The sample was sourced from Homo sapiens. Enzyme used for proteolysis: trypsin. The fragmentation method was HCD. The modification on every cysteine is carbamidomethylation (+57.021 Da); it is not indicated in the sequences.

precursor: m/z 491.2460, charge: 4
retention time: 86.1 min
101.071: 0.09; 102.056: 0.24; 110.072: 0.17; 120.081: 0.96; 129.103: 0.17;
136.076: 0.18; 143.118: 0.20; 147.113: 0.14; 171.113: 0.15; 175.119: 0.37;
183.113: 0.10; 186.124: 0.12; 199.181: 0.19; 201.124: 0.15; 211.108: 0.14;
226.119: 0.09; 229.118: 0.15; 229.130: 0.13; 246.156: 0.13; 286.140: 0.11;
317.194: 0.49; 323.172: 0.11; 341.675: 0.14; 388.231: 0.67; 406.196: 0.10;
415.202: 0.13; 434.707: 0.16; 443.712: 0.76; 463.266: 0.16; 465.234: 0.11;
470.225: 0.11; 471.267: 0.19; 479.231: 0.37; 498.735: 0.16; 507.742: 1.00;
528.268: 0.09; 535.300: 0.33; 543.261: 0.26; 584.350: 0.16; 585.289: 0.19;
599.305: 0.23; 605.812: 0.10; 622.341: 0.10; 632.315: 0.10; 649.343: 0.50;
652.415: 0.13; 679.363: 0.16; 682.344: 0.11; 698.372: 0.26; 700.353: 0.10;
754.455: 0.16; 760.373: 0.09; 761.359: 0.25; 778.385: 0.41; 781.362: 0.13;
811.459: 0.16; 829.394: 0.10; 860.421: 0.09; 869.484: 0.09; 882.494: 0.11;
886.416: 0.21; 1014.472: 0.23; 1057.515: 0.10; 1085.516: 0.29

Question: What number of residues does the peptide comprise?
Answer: Residue count: 19.

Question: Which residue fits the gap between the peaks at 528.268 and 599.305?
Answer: Taking the difference yields 71.037, in agreement with alanine (A), residue mass 71.037.

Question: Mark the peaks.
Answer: y1 = 175.119 | y2 = 246.156 | y3 = 317.194 | y4 = 388.231 | y5 = 535.300 | y6 = 649.343 | y7 = 778.385 | b4 = 528.268 | b5 = 599.305 | b6 = 700.353 | b7 = 829.394 | b7++ = 415.202 | b8 = 886.416 | b8++ = 443.712 | b9++ = 479.231 | b10 = 1014.472 | b10++ = 507.742 | b11 = 1085.516 | b11++ = 543.261 | y2-NH3 = 229.130 | y6-NH3 = 632.315 | y7-H2O = 760.373 | y7-NH3 = 761.359 | y8-NH3 = 860.421 | b6-H2O++ = 341.675 | b7-H2O++ = 406.196 | b8-H2O++ = 434.707 | b9-H2O++ = 470.225 | b10-H2O++ = 498.735 | a11 = 1057.515 | internal-AV-CO = 143.118 | internal-AV = 171.113 | internal-VE-CO = 201.124 | internal-VE-H2O = 211.108 | internal-VE = 229.118 | Imm-E = 102.056 | Imm-H = 110.072 | Imm-F = 120.081

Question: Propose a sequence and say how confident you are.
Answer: RHSFATEGAGAVENFAAAR, 0.99

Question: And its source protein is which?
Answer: Protein FAM83H (FAM83H, Q6ZRV2), residues 409 to 427.

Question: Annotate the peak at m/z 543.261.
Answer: That's b11++ at m/z 543.261, in other words the first 11 residues (RHSFATEGAGA), charge 2+.

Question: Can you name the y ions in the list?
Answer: y1, y2, y3, y4, y5, y6 and y7.

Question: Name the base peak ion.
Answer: m/z 507.742 represents b10++, namely the first 10 residues (RHSFATEGAG), charge 2+.